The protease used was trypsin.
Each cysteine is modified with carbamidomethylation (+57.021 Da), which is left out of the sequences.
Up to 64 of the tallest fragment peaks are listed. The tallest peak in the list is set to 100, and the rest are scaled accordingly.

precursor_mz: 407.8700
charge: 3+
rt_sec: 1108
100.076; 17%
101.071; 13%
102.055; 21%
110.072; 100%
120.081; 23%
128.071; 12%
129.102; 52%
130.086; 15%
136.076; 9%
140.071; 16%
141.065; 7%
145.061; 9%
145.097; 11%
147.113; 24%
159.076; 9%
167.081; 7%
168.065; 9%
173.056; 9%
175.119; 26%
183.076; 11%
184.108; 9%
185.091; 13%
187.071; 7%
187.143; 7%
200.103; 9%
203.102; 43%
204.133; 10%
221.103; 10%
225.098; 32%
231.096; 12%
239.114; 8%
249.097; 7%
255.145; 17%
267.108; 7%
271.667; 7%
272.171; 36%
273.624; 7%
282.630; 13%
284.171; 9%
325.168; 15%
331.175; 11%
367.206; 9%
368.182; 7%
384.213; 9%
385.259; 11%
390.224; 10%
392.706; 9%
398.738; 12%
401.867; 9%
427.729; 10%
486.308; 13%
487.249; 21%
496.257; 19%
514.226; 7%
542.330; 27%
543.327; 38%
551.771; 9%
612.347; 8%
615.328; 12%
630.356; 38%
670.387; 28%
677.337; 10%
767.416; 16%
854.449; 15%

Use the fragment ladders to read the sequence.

The precursor sits at m/z 407.8700 with charge 3+, so the neutral mass is 1220.588 Da.

y ladder as read from the C-terminus, with water plus a proton (19.018) as the base:
y1 175.119: +156.101 = R
y2 272.171: +97.052 = P
y3 385.259: +113.088 = L/I
y4 486.308: +101.049 = T
y5 543.327: +57.019 = G
y6 630.356: +87.029 = S
y7 767.416: +137.060 = H
y8 854.449: +87.033 = S
How far from the last y ion to MH+? 367.15 = a gap of unknown composition

Partial sequence: [gap 367.15]SHSGTLPR. L = Leu or Ile.

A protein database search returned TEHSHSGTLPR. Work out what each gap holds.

TEH accounts for the 367.15 gap (calc. 367.149).
Total: 1220.590 Da calculated, 1220.588 Da from the precursor.

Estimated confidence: 0.99
Interpreted peaks: [(102.055, "E immonium"), (110.072, "H immonium"), (141.065, "GT-18 internal"), (145.061, "SG internal"), (159.076, "GT internal"), (175.119, "y1"), (203.102, "a2"), (225.098, "HS internal"), (231.096, "b2"), (239.114, "EH-28 internal"), (249.097, "EH-18 internal"), (255.145, "y2-17"), (267.108, "EH internal"), (272.171, "y2"), (331.175, "y9^3"), (384.213, "y7^2"), (385.259, "y3"), (401.867, "p-18^3"), (427.729, "y8^2"), (486.308, "y4"), (487.249, "y9-18^2"), (496.257, "y9^2"), (543.327, "y5"), (551.771, "y10-18^2"), (612.347, "y6-18"), (630.356, "y6"), (767.416, "y7"), (854.449, "y8")]